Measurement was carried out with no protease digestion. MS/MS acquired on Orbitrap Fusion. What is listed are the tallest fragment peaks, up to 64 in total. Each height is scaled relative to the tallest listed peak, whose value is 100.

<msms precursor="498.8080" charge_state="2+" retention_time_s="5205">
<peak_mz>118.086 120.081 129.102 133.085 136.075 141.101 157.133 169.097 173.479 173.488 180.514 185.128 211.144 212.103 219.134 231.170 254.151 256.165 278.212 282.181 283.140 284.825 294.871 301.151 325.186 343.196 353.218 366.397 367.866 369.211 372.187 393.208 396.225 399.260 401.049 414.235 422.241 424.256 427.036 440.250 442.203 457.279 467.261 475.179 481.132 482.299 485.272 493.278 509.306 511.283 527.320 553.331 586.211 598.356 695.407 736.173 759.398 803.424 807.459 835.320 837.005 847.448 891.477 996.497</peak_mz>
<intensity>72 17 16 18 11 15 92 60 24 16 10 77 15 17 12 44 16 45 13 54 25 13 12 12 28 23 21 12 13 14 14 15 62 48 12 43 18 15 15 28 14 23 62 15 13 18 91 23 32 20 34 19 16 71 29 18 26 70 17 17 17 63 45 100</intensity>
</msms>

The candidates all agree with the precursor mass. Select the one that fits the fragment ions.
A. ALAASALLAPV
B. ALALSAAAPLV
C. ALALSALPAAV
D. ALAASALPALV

Choice D, ALAASALPALV.

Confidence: high, 98%
Explained peaks:
y1 118.086
y2 231.170
y4 399.260
b2 185.128
b3 256.165
b5 414.235
b6 485.272
b7 598.356
b8 695.407
b5-18 396.225
b6-18 467.261
a2 157.133
a6 457.279
int(ALP) 282.181
int(AASA) 301.151
int(LAAS) 343.196
int(ALPA) 353.218
int(SALP) 369.211